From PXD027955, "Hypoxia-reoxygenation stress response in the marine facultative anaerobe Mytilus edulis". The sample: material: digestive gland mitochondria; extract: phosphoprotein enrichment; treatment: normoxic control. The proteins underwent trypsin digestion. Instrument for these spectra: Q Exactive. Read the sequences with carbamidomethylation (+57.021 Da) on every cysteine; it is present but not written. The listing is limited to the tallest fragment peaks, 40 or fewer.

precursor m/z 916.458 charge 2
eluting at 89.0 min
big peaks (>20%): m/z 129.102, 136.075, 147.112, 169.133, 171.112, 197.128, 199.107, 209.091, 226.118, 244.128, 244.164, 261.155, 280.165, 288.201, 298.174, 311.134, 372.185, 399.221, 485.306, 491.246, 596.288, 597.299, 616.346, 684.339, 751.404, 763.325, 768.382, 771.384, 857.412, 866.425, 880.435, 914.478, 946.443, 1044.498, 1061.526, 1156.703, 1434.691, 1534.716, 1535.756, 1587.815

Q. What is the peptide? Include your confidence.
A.
- TPVTEDKFYFLTENK [firm]

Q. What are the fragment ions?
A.
129.102  y1-H2O
136.075  immonium Y
147.112  y1
169.133  int(PV-CO)
171.112  a2
197.128  int(PV)
199.107  b2
244.128  y2-NH3
261.155  y2
280.165  b3-H2O
298.174  b3
372.185  y3-H2O
399.221  b4
491.246  y4
751.404  y6
771.384  b7
857.412  y14-NH3 2+
1044.498  y8-NH3
1061.526  y8

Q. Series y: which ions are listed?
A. y1, y2, y4, y6 and y8.

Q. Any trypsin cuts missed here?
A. The count is 1, after K7.

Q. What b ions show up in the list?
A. b2, b3, b4 and b7.